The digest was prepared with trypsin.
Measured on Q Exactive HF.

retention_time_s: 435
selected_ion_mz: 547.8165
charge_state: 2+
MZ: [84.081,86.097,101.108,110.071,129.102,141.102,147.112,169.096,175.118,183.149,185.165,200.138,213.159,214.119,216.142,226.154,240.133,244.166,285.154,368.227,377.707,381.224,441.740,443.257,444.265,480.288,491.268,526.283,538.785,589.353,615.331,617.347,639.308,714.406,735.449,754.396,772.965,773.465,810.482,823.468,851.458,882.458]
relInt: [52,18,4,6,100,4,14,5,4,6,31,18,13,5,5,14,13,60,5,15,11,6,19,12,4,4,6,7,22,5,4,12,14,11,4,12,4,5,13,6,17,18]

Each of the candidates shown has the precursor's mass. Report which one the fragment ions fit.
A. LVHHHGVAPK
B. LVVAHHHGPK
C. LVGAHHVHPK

C: LVGAHHVHPK. b and y ions matched: 7 for A, 7 for B and 14 for C.

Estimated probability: 99%
Peaks accounted for: {"147.11": "y1", "244.17": "y2", "381.22": "y3", "480.29": "y4", "617.35": "y5", "754.40": "y6", "377.71": "y6++", "882.46": "y8", "441.74": "y8++", "491.27": "y9++", "213.16": "b2", "615.33": "b6", "714.41": "b7", "851.46": "b8", "129.10": "y1-H2O", "226.15": "y2-H2O", "185.17": "a2", "823.47": "a8", "84.08": "imm. K-NH3", "86.10": "imm. L/I", "101.11": "imm. K", "110.07": "imm. H"}